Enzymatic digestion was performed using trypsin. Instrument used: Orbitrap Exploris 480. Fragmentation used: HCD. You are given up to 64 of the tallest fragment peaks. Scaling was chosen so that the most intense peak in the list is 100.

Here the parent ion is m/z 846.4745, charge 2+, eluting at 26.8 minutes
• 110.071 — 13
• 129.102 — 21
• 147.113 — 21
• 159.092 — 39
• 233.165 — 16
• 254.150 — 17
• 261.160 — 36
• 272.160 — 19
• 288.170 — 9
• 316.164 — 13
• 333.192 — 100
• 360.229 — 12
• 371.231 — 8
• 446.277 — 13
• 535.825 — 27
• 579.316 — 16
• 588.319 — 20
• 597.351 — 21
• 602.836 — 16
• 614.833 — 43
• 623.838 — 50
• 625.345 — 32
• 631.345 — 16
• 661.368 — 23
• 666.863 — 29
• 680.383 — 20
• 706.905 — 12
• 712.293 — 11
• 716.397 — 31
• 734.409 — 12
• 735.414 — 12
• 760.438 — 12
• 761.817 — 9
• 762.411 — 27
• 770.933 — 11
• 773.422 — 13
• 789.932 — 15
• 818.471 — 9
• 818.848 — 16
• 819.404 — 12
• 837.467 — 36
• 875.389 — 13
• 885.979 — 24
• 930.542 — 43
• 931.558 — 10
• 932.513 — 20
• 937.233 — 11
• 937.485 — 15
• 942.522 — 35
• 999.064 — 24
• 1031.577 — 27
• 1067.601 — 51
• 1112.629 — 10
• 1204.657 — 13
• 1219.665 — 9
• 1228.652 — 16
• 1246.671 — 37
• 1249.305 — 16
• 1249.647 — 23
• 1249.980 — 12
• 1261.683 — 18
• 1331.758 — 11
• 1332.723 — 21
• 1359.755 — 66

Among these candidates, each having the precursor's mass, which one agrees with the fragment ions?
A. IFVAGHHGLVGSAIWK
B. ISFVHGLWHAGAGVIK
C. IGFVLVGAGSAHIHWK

A, which is IFVAGHHGLVGSAIWK. The b and y ions that match come to 27 for A, 3 for B and 6 for C.

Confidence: confident
Assigned peaks: Imm-H = 110.071 | y1-H2O = 129.102 | y1 = 147.113 | Imm-W = 159.092 | a2 = 233.165 | int(SAI-H2O) = 254.150 | b2 = 261.160 | int(SAI) = 272.160 | y2-NH3 = 316.164 | y2 = 333.192 | b3 = 360.229 | y3 = 446.277 | b12-H2O++ = 579.316 | b12++ = 588.319 | a6 = 597.351 | y11++ = 602.836 | b13-H2O++ = 614.833 | b13++ = 623.838 | b6 = 625.345 | y12++ = 631.345 | y6 = 661.368 | y13++ = 666.863 | b14++ = 680.383 | y14++ = 716.397 | a7 = 734.409 | y7 = 760.438 | b7 = 762.411 | b15++ = 773.422 | y15++ = 789.932 | p-H2O++ = 837.467 | y9 = 930.542 | b9 = 932.513 | b10 = 1031.577 | y10 = 1067.601 | y11 = 1204.657 | b13-H2O = 1228.652 | b13 = 1246.671 | y12 = 1261.683 | a14 = 1331.758 | y13 = 1332.723 | b14 = 1359.755